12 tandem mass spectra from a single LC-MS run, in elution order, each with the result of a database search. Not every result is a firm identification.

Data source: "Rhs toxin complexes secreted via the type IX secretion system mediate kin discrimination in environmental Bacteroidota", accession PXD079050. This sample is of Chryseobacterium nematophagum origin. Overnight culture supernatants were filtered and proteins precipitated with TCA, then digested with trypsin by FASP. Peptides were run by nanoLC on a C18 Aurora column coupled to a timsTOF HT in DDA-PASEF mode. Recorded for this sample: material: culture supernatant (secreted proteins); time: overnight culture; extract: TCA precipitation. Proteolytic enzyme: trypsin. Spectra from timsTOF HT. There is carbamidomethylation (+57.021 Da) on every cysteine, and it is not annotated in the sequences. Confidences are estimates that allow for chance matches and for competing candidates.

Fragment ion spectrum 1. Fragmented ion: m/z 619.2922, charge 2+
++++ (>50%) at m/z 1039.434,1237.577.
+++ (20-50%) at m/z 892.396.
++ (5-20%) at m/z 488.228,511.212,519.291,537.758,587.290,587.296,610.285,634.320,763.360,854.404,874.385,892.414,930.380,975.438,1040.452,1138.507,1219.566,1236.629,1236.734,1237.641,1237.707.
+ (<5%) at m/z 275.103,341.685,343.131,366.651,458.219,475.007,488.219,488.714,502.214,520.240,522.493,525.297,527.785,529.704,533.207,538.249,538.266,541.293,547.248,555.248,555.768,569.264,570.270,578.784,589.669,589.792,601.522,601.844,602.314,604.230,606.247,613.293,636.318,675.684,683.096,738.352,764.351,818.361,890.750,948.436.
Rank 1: VVM(ox)EEDEKSR
Match confidence: 99%
Assignments:
  488.714 b8^2
  502.214 internal EDEK
  511.212 y8-18^2
  519.291 y4
  587.290 precursor-64^2
  610.285 precursor-18^2
  634.320 y5
  763.360 y6
  874.385 y7-18
  892.396 y7
  975.438 y8-64
  1039.434 y8
  1138.507 y9
  1237.577 precursor

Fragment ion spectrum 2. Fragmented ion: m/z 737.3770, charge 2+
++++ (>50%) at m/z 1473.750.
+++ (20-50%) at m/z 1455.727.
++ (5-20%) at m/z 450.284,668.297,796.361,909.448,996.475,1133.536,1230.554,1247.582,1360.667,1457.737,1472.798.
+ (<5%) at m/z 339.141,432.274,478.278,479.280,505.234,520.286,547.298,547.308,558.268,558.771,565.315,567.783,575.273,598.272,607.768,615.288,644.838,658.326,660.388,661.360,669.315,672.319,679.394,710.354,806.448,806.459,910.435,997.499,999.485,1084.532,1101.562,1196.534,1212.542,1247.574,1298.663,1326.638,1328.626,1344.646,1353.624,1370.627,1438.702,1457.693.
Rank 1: ILNHSIQYSNER
Match confidence: 99%
Assignments:
  339.141 internal NHS
  450.284 a4
  478.278 b4
  505.234 y4
  547.298 b5-18
  558.268 y9-18^2
  565.315 b5
  615.288 y10-18^2
  660.388 b6-18
  661.360 b6-17
  668.297 y5
  672.319 y11-17^2
  796.361 y6
  806.448 b7
  909.448 y7
  996.475 y8
  1133.536 y9
  1230.554 y10-17
  1247.574 y10
  1360.667 y11
  1473.750 precursor

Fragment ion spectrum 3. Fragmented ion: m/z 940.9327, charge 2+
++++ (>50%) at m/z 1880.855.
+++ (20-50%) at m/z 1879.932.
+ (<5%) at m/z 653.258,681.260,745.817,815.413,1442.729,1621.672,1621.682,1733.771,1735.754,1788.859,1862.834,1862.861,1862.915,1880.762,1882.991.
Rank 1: YCDELKEQGHTEMIK
Match confidence: 90%
Assignments:
  681.260 b5
  745.817 b12^2
  815.413 y7
  1442.729 y12
  1621.672 b13
  1880.855 precursor

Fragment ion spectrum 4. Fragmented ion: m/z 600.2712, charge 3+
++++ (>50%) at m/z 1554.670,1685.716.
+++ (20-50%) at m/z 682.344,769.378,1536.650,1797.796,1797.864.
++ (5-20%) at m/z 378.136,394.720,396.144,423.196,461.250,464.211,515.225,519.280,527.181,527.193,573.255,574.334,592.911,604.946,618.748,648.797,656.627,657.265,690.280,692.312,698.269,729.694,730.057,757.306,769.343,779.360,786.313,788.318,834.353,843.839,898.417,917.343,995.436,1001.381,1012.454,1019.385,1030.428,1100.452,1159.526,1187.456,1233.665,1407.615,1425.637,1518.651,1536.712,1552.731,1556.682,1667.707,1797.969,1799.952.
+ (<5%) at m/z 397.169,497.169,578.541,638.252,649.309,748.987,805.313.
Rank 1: LMEEHFNESYAETAK
Match confidence: 99%
Assignments:
  519.280 y5
  527.193 internal MEEH
  648.797 y11^2
  682.344 y6
  769.343 b6-18
  769.378 y7
  834.353 y14-18^2
  898.417 y8
  995.436 y9-17
  1012.454 y9
  1030.428 b8
  1100.452 b9-17
  1159.526 y10
  1407.615 y12-18
  1425.637 y12
  1536.650 y13-18
  1554.670 y13
  1667.707 y14-18
  1685.716 y14

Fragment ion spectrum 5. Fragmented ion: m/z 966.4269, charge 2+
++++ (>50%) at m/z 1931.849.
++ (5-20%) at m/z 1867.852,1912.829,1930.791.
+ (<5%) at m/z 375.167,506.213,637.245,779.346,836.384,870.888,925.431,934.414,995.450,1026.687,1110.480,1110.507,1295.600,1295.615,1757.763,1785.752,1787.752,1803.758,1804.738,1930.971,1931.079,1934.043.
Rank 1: GGM(ox)IMMGKDFENTYGHK
Match confidence: 90%
Assignments:
  375.167 b4
  506.213 b5
  637.245 b6
  779.346 y13^2
  995.450 y8
  1110.480 y9
  1295.600 y11
  1785.752 b16
  1931.849 precursor

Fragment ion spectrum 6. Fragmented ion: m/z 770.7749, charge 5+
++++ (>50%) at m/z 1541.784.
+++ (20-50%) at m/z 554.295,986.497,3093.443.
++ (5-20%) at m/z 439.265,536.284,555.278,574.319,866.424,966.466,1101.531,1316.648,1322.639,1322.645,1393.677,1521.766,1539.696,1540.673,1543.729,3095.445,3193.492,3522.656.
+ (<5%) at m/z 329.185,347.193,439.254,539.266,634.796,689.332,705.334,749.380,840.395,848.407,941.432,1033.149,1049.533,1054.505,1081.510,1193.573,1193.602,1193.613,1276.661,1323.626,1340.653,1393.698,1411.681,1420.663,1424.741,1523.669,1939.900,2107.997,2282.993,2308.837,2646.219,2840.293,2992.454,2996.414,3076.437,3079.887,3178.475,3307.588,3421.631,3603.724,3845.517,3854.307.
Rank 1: LDVTNLTPGVHAVHIHEKGDCSAADGTSTGGHWNPAK
Match confidence: 90%
Assignments:
  574.319 b11^2
  866.424 y8
  1054.505 y10
  1420.663 y27^2
  1539.696 y16-17
  2282.993 y22
  2840.293 y27
  2996.414 y29
  3076.437 y30-17
  3093.443 y30
  3307.588 y32
  3421.631 b33
  3522.656 y34
  3603.724 y35-18

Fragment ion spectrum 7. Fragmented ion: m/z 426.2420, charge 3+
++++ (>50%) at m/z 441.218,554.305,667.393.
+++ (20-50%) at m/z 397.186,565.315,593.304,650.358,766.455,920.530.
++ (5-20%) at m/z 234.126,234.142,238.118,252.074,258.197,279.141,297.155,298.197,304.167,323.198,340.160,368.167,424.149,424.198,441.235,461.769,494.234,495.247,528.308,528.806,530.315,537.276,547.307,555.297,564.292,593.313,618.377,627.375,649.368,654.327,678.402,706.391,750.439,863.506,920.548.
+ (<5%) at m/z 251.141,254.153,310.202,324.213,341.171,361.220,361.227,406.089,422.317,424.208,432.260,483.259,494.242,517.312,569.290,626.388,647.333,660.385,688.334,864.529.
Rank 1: WGIGPVILHER
Match confidence: 99%
Assignments:
  304.167 y2
  424.198 y3-17
  432.260 y7^2
  441.218 y3
  517.312 y9^2
  537.276 y4-17
  554.305 y4
  649.368 y5-18
  650.358 y5-17
  667.393 y5
  766.455 y6
  863.506 y7
  920.530 y8

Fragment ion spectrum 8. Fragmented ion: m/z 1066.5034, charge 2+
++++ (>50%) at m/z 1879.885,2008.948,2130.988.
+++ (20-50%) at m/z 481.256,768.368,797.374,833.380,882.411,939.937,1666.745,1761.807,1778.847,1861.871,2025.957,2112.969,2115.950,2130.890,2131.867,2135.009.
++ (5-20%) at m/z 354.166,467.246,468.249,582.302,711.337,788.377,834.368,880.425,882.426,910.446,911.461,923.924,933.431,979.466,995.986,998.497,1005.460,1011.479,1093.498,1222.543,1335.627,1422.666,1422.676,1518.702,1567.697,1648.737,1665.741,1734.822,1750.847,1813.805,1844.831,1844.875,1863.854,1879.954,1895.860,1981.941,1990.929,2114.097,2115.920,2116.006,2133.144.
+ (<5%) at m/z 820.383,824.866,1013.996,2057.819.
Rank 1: HFPVTGENPNELSNEITFS
Match confidence: 99%
Assignments:
  354.166 y3
  467.246 y4
  481.256 b4
  582.302 b5
  768.368 b7
  797.374 y7
  824.866 b15-17^2
  833.380 b15^2
  882.411 b8
  910.446 y8
  979.466 b9
  1005.460 b18-17^2
  1013.996 b18^2
  1093.498 b10
  1222.543 b11
  1335.627 b12
  1422.666 b13
  1518.702 b14-18
  1648.737 b15-17
  1665.741 b15
  1750.847 y16
  1761.807 b16-17
  1778.847 b16
  1861.871 b17-18
  1879.885 b17
  2008.948 b18-18

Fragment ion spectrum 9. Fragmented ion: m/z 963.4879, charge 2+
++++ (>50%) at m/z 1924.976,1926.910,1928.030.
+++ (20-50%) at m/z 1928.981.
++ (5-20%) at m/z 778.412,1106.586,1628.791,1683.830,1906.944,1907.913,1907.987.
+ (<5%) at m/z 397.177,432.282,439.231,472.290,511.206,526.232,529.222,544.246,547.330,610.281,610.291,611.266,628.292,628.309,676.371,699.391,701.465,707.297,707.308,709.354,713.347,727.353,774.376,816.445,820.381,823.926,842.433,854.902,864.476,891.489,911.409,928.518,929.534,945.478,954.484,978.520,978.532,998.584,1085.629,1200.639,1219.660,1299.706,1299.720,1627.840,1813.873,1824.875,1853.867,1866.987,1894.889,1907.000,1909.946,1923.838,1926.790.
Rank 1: EIWDYIQSLPQYKDK
Match confidence: 90%
Assignments:
  526.232 b4-18
  544.246 b4
  707.308 b5
  778.412 y6
  820.381 b6
  823.926 b13-18^2
  842.433 y13^2
  891.489 y7
  954.484 precursor-18^2
  978.520 y8
  1106.586 y9
  1219.660 y10
  1683.830 y13

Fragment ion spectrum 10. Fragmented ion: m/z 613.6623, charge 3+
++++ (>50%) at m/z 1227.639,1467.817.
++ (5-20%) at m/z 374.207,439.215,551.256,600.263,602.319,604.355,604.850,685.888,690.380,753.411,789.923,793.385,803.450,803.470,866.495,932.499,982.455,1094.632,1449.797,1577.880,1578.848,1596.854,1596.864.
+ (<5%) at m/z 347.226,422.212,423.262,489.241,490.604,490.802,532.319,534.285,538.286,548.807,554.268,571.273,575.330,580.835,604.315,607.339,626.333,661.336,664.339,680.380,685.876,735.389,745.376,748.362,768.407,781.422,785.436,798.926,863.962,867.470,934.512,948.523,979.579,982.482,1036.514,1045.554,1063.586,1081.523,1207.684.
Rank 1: ELEPYLDLISKDLYK
Match confidence: 99%
Assignments:
  374.207 internal PYL
  423.262 y3
  538.286 y4
  602.319 internal PYLDL
  604.355 y10^2
  685.876 y11^2
  745.376 b6
  753.411 y6
  789.923 y13-18^2
  798.926 y13^2
  866.495 y7
  979.579 y8
  1207.684 y10
  1449.797 y12-18
  1467.817 y12
  1578.848 y13-18
  1596.854 y13

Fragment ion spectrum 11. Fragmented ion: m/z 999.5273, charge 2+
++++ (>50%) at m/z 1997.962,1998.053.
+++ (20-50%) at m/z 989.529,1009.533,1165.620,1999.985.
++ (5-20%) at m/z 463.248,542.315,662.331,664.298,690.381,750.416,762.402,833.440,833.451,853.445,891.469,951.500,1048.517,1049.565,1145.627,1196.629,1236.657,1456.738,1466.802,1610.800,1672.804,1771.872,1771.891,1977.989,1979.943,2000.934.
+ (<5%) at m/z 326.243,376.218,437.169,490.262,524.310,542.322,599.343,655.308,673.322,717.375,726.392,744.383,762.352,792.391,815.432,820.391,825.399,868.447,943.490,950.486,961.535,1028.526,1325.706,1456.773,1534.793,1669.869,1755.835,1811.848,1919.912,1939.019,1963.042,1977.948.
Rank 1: LLVSEGYAGVGVYNLSTGAK
Match confidence: 99%
Assignments:
  326.243 b3
  376.218 y4
  437.169 internal SEGY
  463.248 y5
  490.262 internal VYNL
  524.310 b5-18
  542.322 b5
  599.343 b6
  690.381 y7
  744.383 b7-18
  762.402 b7
  815.432 b8-18
  833.440 b8
  853.445 y8
  961.535 a10
  989.529 b10
  1009.533 y10
  1028.526 b11-18
  1145.627 b12
  1165.620 y12
  1236.657 y13
  1456.738 y15
  1672.804 y17
  1771.891 y18
  1998.053 precursor

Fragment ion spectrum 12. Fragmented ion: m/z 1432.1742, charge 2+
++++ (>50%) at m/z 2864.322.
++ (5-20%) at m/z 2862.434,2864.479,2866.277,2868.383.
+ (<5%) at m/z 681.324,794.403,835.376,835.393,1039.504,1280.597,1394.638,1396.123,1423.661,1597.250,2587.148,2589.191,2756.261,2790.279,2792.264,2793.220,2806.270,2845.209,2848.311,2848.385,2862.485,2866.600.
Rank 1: LYDTYINGVTWEQELDEINQYEK
Match confidence: 60%
Runners-up: something unlisted (40%)
Assignments:
  681.324 y5
  794.403 y6
  1039.504 b9
  1280.597 y10
  1423.661 precursor-17^2
  2587.148 y21